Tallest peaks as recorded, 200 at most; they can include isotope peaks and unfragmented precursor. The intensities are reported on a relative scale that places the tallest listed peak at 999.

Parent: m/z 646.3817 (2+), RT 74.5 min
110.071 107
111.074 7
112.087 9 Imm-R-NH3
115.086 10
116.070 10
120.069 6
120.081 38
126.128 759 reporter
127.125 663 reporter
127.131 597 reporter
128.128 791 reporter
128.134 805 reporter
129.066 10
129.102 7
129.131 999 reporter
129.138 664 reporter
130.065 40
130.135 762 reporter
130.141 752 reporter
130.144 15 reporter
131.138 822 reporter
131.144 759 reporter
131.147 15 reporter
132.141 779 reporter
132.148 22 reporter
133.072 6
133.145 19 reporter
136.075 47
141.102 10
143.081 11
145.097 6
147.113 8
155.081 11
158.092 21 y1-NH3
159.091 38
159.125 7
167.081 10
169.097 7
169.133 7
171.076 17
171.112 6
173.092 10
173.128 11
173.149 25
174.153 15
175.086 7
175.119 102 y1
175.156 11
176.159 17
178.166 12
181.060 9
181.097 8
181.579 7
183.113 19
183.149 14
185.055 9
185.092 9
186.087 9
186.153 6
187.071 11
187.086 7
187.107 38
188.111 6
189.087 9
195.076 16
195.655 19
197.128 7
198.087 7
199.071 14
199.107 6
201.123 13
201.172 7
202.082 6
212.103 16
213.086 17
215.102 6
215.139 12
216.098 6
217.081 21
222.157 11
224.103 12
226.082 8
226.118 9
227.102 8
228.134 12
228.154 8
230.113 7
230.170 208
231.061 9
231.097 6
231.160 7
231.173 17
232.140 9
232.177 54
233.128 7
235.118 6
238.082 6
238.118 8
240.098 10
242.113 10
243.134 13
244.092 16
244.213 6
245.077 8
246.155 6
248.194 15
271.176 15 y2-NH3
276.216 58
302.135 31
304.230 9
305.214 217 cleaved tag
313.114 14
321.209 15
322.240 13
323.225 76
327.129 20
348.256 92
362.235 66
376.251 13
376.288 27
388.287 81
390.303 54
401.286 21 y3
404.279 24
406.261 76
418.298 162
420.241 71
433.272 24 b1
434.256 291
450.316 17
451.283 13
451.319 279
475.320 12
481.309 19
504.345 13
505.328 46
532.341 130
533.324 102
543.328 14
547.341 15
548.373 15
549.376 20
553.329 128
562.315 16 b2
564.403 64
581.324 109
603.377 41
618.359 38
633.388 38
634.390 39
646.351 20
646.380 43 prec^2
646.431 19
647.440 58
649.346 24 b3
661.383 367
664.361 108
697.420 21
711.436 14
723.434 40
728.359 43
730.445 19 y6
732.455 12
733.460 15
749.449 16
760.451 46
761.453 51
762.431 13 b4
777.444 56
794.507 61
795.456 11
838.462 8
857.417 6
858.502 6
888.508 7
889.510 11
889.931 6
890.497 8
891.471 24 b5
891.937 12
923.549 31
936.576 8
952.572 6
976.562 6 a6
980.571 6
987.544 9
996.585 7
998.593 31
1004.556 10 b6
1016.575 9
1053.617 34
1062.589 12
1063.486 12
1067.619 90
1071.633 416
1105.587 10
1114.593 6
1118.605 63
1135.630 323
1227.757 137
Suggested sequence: [TMTpro]-QESLELIR
Probability: 90%
Modifications: a TMTpro tag on the N-terminus | Formula: C50[13C]7H99N13[15N]2O18 | Intensity explained: 62% | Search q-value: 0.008 | Protein: Complement C3 (C3, Q2UVX4) | Position in protein: 1042-1049

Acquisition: The sample was obtained from Mus musculus. Proteolytic enzyme: trypsin. Mass spectrometer used: Orbitrap Fusion Lumos.